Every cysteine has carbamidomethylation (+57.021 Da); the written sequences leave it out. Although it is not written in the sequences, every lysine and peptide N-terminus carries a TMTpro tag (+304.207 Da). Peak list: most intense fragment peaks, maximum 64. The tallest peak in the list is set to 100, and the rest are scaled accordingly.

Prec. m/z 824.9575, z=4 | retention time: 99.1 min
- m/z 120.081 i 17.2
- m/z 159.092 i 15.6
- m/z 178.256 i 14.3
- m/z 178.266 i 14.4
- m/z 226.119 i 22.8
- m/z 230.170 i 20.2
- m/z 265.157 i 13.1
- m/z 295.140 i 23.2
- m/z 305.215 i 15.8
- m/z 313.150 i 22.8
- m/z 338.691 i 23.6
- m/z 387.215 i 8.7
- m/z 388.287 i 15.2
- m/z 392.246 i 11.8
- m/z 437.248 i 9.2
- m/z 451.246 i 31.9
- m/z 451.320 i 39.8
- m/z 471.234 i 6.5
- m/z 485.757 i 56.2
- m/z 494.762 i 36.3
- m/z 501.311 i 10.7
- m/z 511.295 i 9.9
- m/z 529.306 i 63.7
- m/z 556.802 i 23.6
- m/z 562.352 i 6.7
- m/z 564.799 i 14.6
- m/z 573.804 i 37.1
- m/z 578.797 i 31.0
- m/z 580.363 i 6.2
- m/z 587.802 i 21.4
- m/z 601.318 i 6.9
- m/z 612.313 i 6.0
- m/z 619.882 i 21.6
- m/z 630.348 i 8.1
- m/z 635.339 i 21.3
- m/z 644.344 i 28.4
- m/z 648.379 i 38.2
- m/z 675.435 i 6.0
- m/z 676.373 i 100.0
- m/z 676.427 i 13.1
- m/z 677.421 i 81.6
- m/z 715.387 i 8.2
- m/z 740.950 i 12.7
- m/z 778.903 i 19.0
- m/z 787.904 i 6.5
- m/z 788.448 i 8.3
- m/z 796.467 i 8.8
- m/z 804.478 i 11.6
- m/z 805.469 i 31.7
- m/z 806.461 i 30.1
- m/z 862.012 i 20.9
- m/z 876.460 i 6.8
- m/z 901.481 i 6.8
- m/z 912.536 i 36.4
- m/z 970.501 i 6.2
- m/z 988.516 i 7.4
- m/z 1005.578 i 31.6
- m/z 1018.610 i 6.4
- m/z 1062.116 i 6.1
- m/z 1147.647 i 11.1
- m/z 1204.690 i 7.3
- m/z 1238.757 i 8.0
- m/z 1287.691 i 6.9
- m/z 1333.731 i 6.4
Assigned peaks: imm(F) = 120.081 | imm(W) = 159.092 | internal PQ = 226.119 | b2++ = 265.157 | internal PQS-H2O = 295.140 | tag ion = 305.215 | internal PQS = 313.150 | b3++ = 338.691 | b4++ = 387.215 | b1 = 392.246 | b5++ = 451.246 | y1 = 451.320 | b6-H2O++ = 485.757 | b6++ = 494.762 | a2 = 501.311 | b2-H2O = 511.295 | b2 = 529.306 | y2-H2O = 562.352 | b7-H2O++ = 578.797 | y2 = 580.363 | b7++ = 587.802 | internal PQSWL = 612.313 | y5++ = 619.882 | b8-H2O++ = 635.339 | b8++ = 644.344 | a3 = 648.379 | internal ELK = 675.435 | b3 = 676.373 | y6++ = 676.427 | y3 = 677.421 | y7++ = 740.950 | b10-H2O++ = 778.903 | b10++ = 787.904 | y4-H2O = 788.448 | y8-H2O++ = 796.467 | internal EELK = 804.478 | y8++ = 805.469 | y4 = 806.461 | y9++ = 862.012 | b5 = 901.481 | y10++ = 912.536 | b6-H2O = 970.501 | b6 = 988.516 | y11++ = 1005.578 | y12++ = 1062.116 | y5 = 1238.757 | b8 = 1287.691
Proposed peptides:
- SHFPQSWLWTIEELKEPEK (prob. 0.99)
Modified residues: only the fixed ones; Chemical formula: C136[13C]21H237N29[15N]6O41; Precursor mass error: -1.6 ppm; Cleavages seen: 18 of 18; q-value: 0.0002; Species: Mus musculus; Observed mass: 3295.801 Da; Order not fixed by the main ion series: none

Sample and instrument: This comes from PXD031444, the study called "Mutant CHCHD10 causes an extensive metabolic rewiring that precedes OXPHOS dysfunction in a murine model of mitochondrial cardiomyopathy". Sample source (organism): Mus musculus. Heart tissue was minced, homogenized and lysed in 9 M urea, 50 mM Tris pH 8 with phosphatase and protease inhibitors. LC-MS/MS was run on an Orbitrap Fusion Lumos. Experimental condition: material: heart. Enzyme used for proteolysis: trypsin. Spectra from Orbitrap Fusion Lumos, fragmentation method HCD.